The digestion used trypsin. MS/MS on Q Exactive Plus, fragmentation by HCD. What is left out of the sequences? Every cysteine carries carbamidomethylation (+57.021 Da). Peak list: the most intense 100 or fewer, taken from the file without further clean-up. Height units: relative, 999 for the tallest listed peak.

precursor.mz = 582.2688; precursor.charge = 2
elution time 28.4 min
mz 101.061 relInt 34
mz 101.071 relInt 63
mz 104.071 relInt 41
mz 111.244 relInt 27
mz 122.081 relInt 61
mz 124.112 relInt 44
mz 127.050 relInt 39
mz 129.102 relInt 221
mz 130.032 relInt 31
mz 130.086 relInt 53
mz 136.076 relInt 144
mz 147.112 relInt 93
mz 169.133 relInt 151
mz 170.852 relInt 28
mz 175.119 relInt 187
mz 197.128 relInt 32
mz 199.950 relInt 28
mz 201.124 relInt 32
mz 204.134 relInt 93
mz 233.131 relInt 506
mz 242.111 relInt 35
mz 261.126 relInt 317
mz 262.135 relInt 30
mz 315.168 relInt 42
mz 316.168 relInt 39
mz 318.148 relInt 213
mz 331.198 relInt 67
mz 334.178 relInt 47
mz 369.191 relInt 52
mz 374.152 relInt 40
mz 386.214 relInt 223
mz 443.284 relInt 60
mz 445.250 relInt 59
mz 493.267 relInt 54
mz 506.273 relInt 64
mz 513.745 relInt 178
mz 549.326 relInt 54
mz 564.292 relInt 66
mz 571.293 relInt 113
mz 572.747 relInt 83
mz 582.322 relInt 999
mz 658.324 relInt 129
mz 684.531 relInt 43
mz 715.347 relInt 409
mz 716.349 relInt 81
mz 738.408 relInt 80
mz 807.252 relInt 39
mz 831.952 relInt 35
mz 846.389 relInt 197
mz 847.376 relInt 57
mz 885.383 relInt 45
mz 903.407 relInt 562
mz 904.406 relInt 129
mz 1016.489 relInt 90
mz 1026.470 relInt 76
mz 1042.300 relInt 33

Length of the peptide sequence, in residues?
Peptide length = 11 residues.

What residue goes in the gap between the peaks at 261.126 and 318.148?
The separation is 57.022, consistent with glycine (G) at residue mass 57.021.

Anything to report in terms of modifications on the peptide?
Yes, modified as follows: oxidation on M1.

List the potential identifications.
M(ox)LGMGSGQPNR
ID confidence: 99%
Alternatives: none in contention

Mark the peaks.
175.12	y1
386.21	y3
571.29	y5
658.32	y6
715.35	y7
846.39	y8
903.41	y9
1016.49	y10
261.13	b2
318.15	b3
369.19	y3-NH3
197.13	b2-CH4SO
233.13	a2
101.07	imm(Q)
716.35	y7 13C
904.41	y9 13C

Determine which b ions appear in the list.
b2 and b3.

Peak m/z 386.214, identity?
Ion: y3. m/z: 386.214. Corresponds to the last 3 residues (PNR), charge 1+.

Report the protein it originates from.
MGS-like domain-containing protein (AXG93_961s1090, A0A176VTH2), residues 535 to 545 (other genes whose proteins hold it: 1).